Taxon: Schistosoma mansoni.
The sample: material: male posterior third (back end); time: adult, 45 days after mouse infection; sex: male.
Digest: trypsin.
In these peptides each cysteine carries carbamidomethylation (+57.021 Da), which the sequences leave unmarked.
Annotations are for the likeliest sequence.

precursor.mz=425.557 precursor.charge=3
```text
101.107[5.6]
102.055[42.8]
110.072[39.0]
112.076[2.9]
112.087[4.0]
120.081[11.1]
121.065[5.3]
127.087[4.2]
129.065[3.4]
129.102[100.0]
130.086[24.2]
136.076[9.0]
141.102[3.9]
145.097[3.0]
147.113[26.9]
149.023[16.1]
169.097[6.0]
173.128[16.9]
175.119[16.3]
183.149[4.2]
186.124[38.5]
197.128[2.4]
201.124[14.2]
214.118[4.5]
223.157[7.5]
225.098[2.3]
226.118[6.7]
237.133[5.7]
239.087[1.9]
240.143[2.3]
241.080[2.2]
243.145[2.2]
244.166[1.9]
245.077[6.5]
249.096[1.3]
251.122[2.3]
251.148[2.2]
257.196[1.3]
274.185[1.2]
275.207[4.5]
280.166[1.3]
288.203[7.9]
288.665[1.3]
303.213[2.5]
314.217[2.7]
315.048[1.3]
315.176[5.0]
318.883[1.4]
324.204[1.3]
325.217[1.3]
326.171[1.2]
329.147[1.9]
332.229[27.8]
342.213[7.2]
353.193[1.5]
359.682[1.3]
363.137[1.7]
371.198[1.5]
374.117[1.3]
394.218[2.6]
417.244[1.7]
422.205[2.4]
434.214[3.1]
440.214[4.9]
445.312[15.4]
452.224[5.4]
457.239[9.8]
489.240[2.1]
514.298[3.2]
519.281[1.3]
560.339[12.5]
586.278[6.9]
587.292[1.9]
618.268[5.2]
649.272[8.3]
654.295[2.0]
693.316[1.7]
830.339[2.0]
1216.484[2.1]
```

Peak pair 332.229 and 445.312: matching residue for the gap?
The two peaks differ by 113.083; this matches leucine or isoleucine (L/I), residue mass 113.084.

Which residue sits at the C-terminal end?
K = lysine.

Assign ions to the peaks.
147.11	y_1
275.21	y_2
332.23	y_3
445.31	y_4
223.16	y_4++
560.34	y_5
243.15	b_2
342.21	b_3
457.24	b_4
586.28	b_5
129.10	y_1-H2O
130.09	y_1-NH3
257.20	y_2-H2O
226.12	b_2-NH3
324.20	b_3-H2O
440.21	b_4-NH3
101.11	a_1
314.22	a_3
329.15	NVD internal
374.12	DEE internal
102.06	E immonium

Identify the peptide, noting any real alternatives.
KNVDEEDIGKK
Confidence: confident

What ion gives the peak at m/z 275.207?
Identity of m/z 275.207: y_2 - the last 2 residues (KK), charge 1+.

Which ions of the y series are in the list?
y1, y2, y3, y4 and y5.

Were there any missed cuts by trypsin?
2 missed, following K1 and K10.

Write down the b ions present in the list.
b2, b3, b4 and b5.